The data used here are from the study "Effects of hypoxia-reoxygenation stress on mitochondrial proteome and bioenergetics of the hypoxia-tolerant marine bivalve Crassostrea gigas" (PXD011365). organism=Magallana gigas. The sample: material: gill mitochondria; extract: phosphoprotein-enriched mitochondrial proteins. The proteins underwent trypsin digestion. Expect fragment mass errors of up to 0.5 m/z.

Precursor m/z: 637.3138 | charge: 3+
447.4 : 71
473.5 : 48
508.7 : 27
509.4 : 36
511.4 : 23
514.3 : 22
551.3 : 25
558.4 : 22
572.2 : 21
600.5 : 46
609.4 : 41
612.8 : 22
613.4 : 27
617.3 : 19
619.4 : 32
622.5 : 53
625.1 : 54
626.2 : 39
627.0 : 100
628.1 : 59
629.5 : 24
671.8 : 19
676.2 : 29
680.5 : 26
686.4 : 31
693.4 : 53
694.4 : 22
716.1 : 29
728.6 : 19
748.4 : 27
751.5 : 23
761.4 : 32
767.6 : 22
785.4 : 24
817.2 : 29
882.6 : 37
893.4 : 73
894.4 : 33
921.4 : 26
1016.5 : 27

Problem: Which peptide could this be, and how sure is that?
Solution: {"NKEWQPYASLAAAAMMK": "near certain"}

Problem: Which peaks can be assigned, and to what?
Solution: 551.3: y5, 622.5: y6, 693.4: y7, 893.4: y9, 447.4: y9^2+, 612.8: y12^2+, 558.4: b4, 686.4: b5, 509.4: b8^2+, 609.4: b10^2+, 680.5: b12^2+, 716.1: b13^2+, 751.5: b14^2+, 817.2: b15^2+, 882.6: b16^2+, 694.4: y7 13C, 894.4: y9 13C

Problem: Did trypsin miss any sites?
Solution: The peptide has 1, after K2.